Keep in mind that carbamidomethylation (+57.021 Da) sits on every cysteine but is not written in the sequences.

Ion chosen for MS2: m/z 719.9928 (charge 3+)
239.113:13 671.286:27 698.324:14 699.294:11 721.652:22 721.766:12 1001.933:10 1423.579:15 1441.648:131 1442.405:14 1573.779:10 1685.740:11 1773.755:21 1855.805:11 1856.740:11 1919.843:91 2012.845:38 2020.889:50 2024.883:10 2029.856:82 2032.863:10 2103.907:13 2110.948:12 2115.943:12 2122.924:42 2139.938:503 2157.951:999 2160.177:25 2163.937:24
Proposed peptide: HTFSGVASVESSSGEAFHVGK + a potassium ion in place of a proton (+37.956 Da) (site open), 30%; or another sequence or form, 70%
Observed mass: 2156.957 Da
Annotated peaks: 239.113 is b2, 1001.933 is y20-18(2+), 1685.740 is y17, 1919.843 is y19, 2020.889 is y20, 2157.951 is p

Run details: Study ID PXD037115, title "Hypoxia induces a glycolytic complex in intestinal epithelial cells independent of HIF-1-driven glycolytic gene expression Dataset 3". Organism of origin: Homo sapiens. Peptides were generated by digestion with trypsin. Acquisition instrument: Q Exactive. Note that fragments of known charge are reported as if singly charged.